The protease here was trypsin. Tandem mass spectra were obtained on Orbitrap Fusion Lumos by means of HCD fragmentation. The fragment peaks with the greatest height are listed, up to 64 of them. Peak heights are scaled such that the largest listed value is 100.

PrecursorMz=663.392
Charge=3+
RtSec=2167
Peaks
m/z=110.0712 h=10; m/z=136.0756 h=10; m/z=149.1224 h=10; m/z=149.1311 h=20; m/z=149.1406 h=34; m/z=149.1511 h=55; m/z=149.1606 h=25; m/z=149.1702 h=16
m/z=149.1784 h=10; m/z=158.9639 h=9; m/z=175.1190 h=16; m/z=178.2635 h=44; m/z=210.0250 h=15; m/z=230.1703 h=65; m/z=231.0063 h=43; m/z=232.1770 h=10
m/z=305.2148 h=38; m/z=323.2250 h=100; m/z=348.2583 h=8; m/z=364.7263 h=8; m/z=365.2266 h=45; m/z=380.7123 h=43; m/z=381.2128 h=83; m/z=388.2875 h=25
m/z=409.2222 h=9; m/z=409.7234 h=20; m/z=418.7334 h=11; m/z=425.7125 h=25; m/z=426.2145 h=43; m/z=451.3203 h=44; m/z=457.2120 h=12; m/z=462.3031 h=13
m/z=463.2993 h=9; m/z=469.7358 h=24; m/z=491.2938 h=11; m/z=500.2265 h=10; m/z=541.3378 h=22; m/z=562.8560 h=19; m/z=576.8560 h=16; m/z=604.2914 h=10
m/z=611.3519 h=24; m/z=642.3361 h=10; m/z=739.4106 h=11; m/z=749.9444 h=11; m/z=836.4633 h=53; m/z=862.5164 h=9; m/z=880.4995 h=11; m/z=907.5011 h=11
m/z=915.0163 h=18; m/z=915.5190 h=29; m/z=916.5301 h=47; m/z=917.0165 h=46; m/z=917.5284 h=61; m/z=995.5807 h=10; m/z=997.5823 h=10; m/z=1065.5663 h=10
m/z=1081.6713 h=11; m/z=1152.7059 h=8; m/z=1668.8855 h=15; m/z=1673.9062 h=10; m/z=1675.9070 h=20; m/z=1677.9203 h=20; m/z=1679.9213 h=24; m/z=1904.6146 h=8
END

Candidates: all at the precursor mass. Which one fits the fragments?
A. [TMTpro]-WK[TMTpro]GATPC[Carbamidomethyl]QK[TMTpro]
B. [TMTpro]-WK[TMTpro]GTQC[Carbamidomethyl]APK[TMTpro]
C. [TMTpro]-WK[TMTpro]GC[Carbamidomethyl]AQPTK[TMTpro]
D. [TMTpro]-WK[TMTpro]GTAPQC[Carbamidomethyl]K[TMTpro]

[TMTpro]-WK[TMTpro]GTAPQC[Carbamidomethyl]K[TMTpro], listed as D.

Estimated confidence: almost certain, 99%
Peak assignments: 305.2148 = whole tag; 418.7334 = y4++; 451.3203 = y1+; 462.3031 = b2++; 463.2993 = a1+; 491.2938 = b1+; 541.3378 = b4++; 576.8560 = b5++; 611.3519 = y2+; 739.4106 = y3+; 836.4633 = y4+; 907.5011 = y5+; 1065.5663 = y7+; 1081.6713 = b4+; 1152.7059 = b5+